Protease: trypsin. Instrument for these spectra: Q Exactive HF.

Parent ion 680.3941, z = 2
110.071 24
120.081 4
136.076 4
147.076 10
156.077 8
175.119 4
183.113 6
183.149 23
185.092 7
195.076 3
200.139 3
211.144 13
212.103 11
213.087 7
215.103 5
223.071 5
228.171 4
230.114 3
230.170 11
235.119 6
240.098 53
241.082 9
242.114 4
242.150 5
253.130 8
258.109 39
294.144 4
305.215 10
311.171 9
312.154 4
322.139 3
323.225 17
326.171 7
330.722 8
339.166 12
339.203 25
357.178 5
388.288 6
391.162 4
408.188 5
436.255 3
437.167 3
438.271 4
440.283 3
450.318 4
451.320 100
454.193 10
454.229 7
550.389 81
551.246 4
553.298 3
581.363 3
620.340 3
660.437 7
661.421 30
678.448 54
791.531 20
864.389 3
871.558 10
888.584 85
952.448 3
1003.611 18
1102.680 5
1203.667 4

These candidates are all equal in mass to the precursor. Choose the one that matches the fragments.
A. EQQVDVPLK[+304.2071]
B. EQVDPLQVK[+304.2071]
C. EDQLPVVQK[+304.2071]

Answer: B
The counts of b and y ions that match are 4 for A, 9 for B and 2 for C.

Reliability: 99%
Peak assignments: 183.149 internal PL-CO | 185.092 internal DP-CO | 211.144 internal PL | 213.087 internal DP | 215.103 internal VD | 230.114 a2 | 240.098 b2-H2O | 241.082 b2-NH3 | 242.150 internal LQ | 258.109 b2 | 305.215 whole tag | 312.154 internal VDP | 326.171 internal DPL | 339.166 b3-H2O | 339.203 internal PLQ | 357.178 b3 | 438.271 internal PLQV | 451.320 y1 | 454.193 b4-H2O | 454.229 internal DPLQ | 550.389 y2 | 551.246 b5-H2O | 660.437 y3-H2O | 661.421 y3-NH3 | 678.448 y3 | 791.531 y4 | 871.558 y5-NH3 | 888.584 y5 | 1003.611 y6 | 1102.680 y7